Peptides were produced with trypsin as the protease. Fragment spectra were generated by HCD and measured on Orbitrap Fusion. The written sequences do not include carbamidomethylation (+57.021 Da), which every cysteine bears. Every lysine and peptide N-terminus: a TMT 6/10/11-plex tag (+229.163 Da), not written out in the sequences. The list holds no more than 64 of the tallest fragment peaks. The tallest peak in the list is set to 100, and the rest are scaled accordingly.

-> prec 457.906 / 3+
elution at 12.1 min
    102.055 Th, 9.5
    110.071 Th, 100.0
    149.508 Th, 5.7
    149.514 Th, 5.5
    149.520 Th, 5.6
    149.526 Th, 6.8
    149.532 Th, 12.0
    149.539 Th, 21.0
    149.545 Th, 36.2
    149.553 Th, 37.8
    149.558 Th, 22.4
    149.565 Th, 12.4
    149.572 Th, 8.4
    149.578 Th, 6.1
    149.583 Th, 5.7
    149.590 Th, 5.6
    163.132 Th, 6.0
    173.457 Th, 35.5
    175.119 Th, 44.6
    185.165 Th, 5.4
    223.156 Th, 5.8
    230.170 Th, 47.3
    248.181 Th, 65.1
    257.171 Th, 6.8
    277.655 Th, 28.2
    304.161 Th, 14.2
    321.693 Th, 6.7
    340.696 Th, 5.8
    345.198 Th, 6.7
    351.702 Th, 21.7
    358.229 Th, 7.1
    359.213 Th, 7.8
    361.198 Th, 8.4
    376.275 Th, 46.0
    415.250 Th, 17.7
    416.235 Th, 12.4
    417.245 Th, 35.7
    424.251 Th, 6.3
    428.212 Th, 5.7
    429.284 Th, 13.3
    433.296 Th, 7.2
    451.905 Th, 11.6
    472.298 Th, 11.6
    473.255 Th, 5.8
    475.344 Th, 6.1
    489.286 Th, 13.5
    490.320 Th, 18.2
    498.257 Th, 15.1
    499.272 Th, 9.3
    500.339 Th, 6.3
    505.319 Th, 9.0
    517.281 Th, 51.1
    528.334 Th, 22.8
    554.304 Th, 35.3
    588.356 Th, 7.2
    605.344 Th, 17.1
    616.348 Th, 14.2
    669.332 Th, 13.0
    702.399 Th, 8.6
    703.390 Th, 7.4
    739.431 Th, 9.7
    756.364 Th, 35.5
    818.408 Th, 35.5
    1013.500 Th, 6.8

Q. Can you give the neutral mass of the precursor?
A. Multiplying (m/z − 1.00728) by 3 gives a neutral mass of 1370.696 Da.

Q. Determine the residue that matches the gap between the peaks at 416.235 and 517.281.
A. Subtraction gives 101.046, which matches the residue mass of threonine (T) (101.048).

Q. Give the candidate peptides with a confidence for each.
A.
1. EGTVSDHIER, 99%

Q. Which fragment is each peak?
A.
102.055	imm. E
110.071	imm. H
175.119	y(1)
230.170	intact tag
277.655	y(4)^2
304.161	y(2)
359.213	b(1)
416.235	b(2)
417.245	y(3)
451.905	precursor-H2O^3
489.286	a(3)
499.272	b(3)-H2O
517.281	b(3)
554.304	y(4)
588.356	a(4)
616.348	b(4)
669.332	y(5)
756.364	y(6)
818.408	b(6)
1013.500	y(9)

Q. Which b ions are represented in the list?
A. b1, b2, b3, b4 and b6.

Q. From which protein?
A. Phosphorylase b kinase regulatory subunit beta (PHKB, Q93100), residues 759 to 768.

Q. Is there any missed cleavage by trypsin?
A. No, none.

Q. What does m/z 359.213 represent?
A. The peak at m/z 359.213 is assigned to b(1), which represents the first residue (E), charge 1+.